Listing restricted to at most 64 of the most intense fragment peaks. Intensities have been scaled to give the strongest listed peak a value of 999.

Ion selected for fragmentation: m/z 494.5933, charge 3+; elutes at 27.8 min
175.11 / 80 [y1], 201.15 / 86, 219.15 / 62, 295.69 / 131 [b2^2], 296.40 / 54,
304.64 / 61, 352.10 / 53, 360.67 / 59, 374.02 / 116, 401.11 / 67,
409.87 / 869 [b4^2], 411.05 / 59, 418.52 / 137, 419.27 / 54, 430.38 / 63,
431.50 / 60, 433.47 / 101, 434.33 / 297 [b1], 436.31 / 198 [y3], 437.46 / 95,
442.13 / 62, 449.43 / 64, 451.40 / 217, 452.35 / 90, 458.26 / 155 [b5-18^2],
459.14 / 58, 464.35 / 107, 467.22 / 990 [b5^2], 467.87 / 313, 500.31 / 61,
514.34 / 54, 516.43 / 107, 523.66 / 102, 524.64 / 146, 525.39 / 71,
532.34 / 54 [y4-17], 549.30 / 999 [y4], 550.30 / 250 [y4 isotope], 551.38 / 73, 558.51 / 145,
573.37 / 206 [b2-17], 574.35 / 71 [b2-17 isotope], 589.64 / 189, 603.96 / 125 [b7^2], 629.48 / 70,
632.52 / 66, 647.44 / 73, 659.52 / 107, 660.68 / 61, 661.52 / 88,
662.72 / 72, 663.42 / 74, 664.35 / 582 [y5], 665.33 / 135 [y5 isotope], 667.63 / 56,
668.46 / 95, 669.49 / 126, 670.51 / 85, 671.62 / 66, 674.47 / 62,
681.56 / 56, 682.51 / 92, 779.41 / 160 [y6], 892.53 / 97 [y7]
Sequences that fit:
- [iTRAQ8plex]-ERLDDLC[Carbamidomethyl]TR - 0.99
Error: -2.0 ppm
Bonds covered: 8 of 8
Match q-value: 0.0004
Measured neutral mass: 1480.758 Da

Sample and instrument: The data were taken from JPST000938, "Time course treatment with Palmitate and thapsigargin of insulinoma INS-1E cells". Sample origin: Rattus rattus. The peptides result from digestion with trypsin. The peptide ions were fragmented by CID; the mass spectrometer was LTQ Orbitrap Velos. MS2 resolution: low (0.5 m/z tolerance).